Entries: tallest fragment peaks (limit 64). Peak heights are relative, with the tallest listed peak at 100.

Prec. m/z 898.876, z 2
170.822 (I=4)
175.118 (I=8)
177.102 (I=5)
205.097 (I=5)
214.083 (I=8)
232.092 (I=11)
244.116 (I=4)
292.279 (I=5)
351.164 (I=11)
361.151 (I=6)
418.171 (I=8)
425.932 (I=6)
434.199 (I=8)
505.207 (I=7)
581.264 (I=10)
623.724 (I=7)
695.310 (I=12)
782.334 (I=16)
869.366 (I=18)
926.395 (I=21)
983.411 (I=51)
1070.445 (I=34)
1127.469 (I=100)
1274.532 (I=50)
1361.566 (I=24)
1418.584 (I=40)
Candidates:
#1 SSGFGSFGSGGSSGGFGSDR	confident
Modifications: none; Intensity explained: 92%; Backbone bonds with an ion: 14 of 19; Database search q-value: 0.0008
Assigned peaks: {"175.12": "y1", "434.20": "y4", "581.26": "y5", "695.31": "y7", "782.33": "y8", "869.37": "y9", "926.40": "y10", "983.41": "y11", "1070.45": "y12", "1127.47": "y13", "1274.53": "y14", "1361.57": "y15", "1418.58": "y16", "232.09": "b3", "214.08": "b3-H2O", "361.15": "b4-H2O", "418.17": "b5-H2O", "505.21": "b6-H2O", "177.10": "internal GF-CO", "205.10": "internal GF"}

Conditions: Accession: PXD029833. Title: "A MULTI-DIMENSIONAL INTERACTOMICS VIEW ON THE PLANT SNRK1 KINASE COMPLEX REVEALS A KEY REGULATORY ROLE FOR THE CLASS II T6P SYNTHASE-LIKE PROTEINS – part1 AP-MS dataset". The specimen is from Arabidopsis thaliana. Proteolysis: trypsin.